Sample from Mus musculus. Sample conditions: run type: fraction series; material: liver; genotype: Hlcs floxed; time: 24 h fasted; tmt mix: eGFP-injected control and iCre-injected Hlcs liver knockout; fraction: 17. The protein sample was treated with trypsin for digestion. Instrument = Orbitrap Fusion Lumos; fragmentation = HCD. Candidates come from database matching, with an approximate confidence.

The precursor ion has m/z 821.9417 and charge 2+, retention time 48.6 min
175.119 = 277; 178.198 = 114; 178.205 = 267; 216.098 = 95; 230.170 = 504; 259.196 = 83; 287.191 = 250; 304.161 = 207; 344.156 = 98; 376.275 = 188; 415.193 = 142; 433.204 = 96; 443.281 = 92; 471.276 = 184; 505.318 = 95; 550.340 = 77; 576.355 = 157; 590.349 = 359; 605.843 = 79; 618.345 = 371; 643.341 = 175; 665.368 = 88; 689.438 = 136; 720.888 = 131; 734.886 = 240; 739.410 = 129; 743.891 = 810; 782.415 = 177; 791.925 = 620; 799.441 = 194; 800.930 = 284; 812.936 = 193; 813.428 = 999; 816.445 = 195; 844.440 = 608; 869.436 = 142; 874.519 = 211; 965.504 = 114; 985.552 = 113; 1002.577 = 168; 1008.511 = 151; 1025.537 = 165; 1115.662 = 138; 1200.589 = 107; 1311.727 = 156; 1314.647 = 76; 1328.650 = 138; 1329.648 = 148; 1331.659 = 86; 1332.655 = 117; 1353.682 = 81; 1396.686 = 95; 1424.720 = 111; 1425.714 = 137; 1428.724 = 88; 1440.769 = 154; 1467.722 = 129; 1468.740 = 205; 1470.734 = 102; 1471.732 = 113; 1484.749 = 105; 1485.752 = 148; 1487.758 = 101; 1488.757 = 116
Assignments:
y1 +R	175.12
y2 +E	304.16
y3 +E	433.20
y6 +PLR	799.44
y8 +PE	1025.54
b1 +[TMT6plex]-G	287.19
b3 +PS	471.28
b4 +F	618.35
b6 +PE	844.44
b9 2+ +PLR	605.84
b11 2+ +EE	734.89
y3-H2O	415.19
y6-NH3	782.42
y8-NH3	1008.51
a1	259.20
a3	443.28
a4	590.35
a6	816.45
prec-H2O 2+	812.94
prec-NH3 2+	813.43
intact tag	230.17
Top candidate: [TMT6plex]-GPSFPEPLREER (0.99)
Chemical formula: C70[13C]4H116N19[15N]O22 | Calculated mass: 1641.8678 Da | Precursor error: +0.7 ppm | Intensity explained: 45% | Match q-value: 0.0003 | Source protein: Uroporphyrinogen decarboxylase (Urod, P70697) | Protein positions: 105-116 | Protein's organism: Mus musculus